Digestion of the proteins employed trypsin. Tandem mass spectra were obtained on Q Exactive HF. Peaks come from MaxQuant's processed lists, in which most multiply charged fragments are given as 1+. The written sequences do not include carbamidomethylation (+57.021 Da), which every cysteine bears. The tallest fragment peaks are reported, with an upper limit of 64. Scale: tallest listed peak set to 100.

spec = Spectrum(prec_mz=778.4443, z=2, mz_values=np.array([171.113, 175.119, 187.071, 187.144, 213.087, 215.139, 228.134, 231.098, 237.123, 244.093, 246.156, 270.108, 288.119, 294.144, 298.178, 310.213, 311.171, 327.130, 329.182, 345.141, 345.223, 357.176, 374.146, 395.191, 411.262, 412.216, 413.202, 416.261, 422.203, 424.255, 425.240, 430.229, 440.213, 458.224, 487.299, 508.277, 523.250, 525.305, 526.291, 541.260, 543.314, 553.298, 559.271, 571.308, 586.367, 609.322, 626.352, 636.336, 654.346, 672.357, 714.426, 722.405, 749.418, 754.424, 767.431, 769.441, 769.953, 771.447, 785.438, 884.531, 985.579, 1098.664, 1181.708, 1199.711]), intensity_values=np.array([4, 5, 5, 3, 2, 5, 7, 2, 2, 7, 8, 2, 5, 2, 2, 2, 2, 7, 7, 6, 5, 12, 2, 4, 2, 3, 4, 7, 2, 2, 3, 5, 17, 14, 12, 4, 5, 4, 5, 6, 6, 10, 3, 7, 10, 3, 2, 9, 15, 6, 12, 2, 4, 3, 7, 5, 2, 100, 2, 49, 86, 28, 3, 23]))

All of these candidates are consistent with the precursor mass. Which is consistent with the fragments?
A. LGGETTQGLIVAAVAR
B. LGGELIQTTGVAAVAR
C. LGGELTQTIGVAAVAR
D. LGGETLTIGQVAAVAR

The answer is D, LGGETLTIGQVAAVAR.

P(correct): 99%
Ions assigned: 171.113: b2, 175.119: y1, 187.071: GE internal, 187.144: TL-CO internal, 213.087: ET-H2O internal, 215.139: TL internal, 228.134: b3, 231.098: ET internal, 244.093: GGE internal, 246.156: y2, 270.108: GET-H2O internal, 288.119: GET internal, 329.182: a4, 345.141: GGET internal, 345.223: y3, 357.176: b4, 416.261: y4, 430.229: a5, 440.213: b5-H2O, 458.224: b5, 487.299: y5, 543.314: a6, 553.298: b6-H2O, 571.308: b6, 586.367: y6, 654.346: b7-H2O, 672.357: b7, 714.426: y7, 754.424: y8-NH3, 767.431: b8-H2O, 769.441: precursor-H2O 2+, 771.447: y8, 785.438: b8, 884.531: y9, 985.579: y10, 1098.664: y11, 1181.708: y12-H2O, 1199.711: y12